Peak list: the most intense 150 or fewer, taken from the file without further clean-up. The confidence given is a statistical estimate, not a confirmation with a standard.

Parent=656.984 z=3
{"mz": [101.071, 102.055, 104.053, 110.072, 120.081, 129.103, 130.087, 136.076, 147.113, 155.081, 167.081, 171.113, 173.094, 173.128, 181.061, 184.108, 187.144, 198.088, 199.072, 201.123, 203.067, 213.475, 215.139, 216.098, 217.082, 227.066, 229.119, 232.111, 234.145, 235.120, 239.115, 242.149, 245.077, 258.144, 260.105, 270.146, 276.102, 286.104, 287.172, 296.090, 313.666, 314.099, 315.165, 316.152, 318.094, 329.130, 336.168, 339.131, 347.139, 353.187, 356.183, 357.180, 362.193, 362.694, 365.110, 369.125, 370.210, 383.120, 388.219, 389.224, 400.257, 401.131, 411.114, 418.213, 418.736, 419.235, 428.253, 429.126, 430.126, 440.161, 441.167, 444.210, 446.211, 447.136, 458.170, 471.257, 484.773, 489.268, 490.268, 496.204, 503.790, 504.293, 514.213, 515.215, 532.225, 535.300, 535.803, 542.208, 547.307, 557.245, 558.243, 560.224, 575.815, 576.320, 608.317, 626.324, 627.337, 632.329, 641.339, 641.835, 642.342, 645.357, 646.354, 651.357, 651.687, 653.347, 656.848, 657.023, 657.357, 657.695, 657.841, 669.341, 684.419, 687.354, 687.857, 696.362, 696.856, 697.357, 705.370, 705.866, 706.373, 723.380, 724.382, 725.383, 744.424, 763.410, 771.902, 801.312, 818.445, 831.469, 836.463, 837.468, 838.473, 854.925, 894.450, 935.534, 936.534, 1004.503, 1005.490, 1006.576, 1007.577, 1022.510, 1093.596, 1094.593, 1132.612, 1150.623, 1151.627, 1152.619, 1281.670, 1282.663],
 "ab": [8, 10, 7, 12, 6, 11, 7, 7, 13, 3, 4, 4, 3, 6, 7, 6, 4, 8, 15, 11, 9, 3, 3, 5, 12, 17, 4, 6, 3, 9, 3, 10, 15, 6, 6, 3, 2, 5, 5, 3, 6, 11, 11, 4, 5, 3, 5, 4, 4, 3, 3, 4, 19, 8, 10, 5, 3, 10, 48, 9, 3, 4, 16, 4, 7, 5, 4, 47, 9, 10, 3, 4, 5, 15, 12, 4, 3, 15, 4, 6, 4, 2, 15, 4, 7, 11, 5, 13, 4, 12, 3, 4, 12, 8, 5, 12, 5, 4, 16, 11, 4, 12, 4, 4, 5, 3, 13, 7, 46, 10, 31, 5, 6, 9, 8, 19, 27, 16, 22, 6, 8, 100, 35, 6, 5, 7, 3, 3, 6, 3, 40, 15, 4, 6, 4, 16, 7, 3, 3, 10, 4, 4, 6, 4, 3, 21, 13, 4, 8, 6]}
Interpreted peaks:
m/z 101.071: immonium Q
m/z 102.055: a1
m/z 104.053: immonium M
m/z 110.072: immonium H
m/z 129.103: y1-H2O
m/z 130.087: y1-NH3
m/z 147.113: y1
m/z 155.081: internal-PG
m/z 171.113: internal-AV
m/z 198.088: internal-GSA-H2O
m/z 201.123: internal-DI-CO
m/z 203.067: internal-DS
m/z 216.098: internal-GSA
m/z 217.082: a2
m/z 227.066: b2-H2O
m/z 229.119: internal-DI
m/z 232.111: internal-QM-CO
m/z 234.145: y2
m/z 235.120: internal-PH
m/z 239.115: internal-HT
m/z 242.149: internal-IQ
m/z 245.077: b2
m/z 258.144: internal-SAV
m/z 260.105: internal-QM
m/z 276.102: internal-MGS
m/z 313.666: y6++
m/z 314.099: b3-H2O
m/z 315.165: internal-GSAV
m/z 316.152: internal-SDI
m/z 318.094: internal-DSD
m/z 336.168: internal-PHT
m/z 347.139: internal-MGSA
m/z 353.187: y7-H2O++
m/z 357.180: internal-DIQ
m/z 362.193: y7++
m/z 362.694: y7++ M+1
m/z 370.210: y4-H2O
m/z 388.219: y4
m/z 389.224: y4 M+1
m/z 418.736: y8++
m/z 419.235: y8++ M+1
m/z 429.126: b4-H2O
m/z 430.126: b4-H2O M+1
m/z 444.210: internal-SDIQ
m/z 447.136: b4
m/z 471.257: y5-H2O
m/z 489.268: y5
m/z 490.268: y5 M+1
m/z 503.790: y10++
m/z 504.293: y10++ M+1
m/z 532.225: a5
m/z 542.208: b5-H2O
m/z 547.307: y11++
m/z 560.224: b5
m/z 575.815: y12++
m/z 576.320: y12++ M+1
m/z 608.317: y6-H2O
m/z 626.324: y6
m/z 632.329: y13-H2O++
m/z 641.339: y13++
m/z 641.835: y13++ M+1
m/z 642.342: y13++ M+2
m/z 696.362: y14-H2O++
m/z 696.856: y14-NH3++
m/z 697.357: y14-NH3++ M+1
m/z 705.370: y14++
m/z 705.866: y14++ M+1
m/z 706.373: y14++ M+2
m/z 723.380: y7
m/z 724.382: y7 M+1
m/z 725.383: y7 M+2
m/z 801.312: b7-H2O
m/z 818.445: y8-H2O
m/z 836.463: y8
m/z 837.468: y8 M+1
m/z 838.473: y8 M+2
m/z 935.534: y9
m/z 936.534: y9 M+1
m/z 1006.576: y10
m/z 1007.577: y10 M+1
m/z 1093.596: y11
m/z 1094.593: y11 M+1
m/z 1132.612: y12-H2O
m/z 1150.623: y12
m/z 1151.627: y12 M+1
m/z 1281.670: y13
m/z 1282.663: y13 M+1
Candidates:
  EDSDIQMGSAVLPHTPGSK - confident
Chemical formula: C82H133N23O31S
Share of listed intensity explained: 68%
Cleavages seen: 15 of 18
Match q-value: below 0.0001
Source protein: Receptor-type tyrosine-protein phosphatase zeta (Ptprz1, B9EKR1)
Species: Mus musculus
Precursor neutral mass: 1967.930 Da
Stretches of unproven order: E1-D2, S3-D4, P16-G17

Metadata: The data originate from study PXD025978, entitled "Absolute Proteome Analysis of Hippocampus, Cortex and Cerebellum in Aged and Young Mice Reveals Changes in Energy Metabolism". Sampled organism(s): Mus musculus. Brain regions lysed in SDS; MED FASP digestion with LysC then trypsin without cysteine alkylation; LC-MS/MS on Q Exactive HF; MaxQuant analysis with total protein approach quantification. Recorded for this sample: strain: C57BL/10J; extract: SDS lysate, MED FASP LysC and trypsin digest. Cleaved with trypsin. Instrument: Q Exactive HF (fragmentation by HCD).